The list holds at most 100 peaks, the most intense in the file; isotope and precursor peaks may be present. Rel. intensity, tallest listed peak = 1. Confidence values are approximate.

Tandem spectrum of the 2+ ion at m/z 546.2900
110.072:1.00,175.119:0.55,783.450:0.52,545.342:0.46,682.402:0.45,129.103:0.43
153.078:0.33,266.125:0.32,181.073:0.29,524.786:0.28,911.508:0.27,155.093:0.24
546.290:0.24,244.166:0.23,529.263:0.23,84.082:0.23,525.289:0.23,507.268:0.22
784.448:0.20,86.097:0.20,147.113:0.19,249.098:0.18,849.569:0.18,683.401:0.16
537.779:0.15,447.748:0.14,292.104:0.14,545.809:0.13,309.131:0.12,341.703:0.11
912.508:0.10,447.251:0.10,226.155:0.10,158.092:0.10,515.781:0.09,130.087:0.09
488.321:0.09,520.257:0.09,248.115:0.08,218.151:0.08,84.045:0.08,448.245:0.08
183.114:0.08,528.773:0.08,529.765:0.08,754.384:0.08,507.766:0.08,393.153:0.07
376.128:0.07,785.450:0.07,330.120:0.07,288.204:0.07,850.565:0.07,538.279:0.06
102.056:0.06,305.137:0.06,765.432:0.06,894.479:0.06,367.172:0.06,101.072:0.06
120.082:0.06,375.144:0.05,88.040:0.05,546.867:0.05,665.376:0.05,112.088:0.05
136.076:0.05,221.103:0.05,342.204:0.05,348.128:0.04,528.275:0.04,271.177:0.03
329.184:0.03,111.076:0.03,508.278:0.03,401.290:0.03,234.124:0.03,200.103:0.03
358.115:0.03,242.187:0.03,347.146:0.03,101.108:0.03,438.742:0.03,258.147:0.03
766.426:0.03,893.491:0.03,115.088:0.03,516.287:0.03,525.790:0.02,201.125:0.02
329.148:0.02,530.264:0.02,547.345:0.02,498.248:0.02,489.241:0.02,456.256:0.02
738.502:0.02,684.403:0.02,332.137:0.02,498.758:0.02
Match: (carb)-HQTHGSLLR
Chance of being right: 0.99
Modified residues: carbamylation on the N-terminus; Calculated monoisotopic mass: 1090.5632 Da; Cleavages seen: 7 of 8; Source protein: Basement membrane-specific heparan sulfate proteoglycan core protein (HSPG2, P98160); Taxon: Homo sapiens
Ions assigned:
84.05  imm. Q-NH3
86.10  imm. L/I
101.07  imm. Q
110.07  imm. H
111.08  imm. H isotope
112.09  imm. R-NH3
153.08  a1
158.09  y1-NH3
175.12  y1
181.07  b1
183.11  internal SL-H2O
201.13  internal SL
258.15  internal GSL
271.18  y2-NH3
288.20  y2
292.10  b2-NH3
309.13  b2
341.70  y6^2+
342.20  y6^2+ isotope
367.17  internal QTH
393.15  b3-NH3
401.29  y3
447.25  y8-H2O^2+
447.75  y8-NH3^2+
456.26  y8^2+
488.32  y4
537.78  precursor-NH3^2+
538.28  precursor-NH3^2+ isotope
546.29  precursor^2+
665.38  y6-NH3
682.40  y6
683.40  y6 isotope
684.40  y6 2nd isotope
765.43  y7-H2O
766.43  y7-NH3
783.45  y7
784.45  y7 isotope
785.45  y7 2nd isotope
893.49  y8-H2O
894.48  y8-NH3
911.51  y8
912.51  y8 isotope

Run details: organism=Homo sapiens. Recorded for this sample: material: lung tissue; clinical group: adjacent non-tumor lung; method: label-free LC-MS/MS, Q Exactive, basic reversed-phase fractionation; fraction: bRPLC fraction 07. Digestion was done with trypsin. Fragmentation technique: HCD.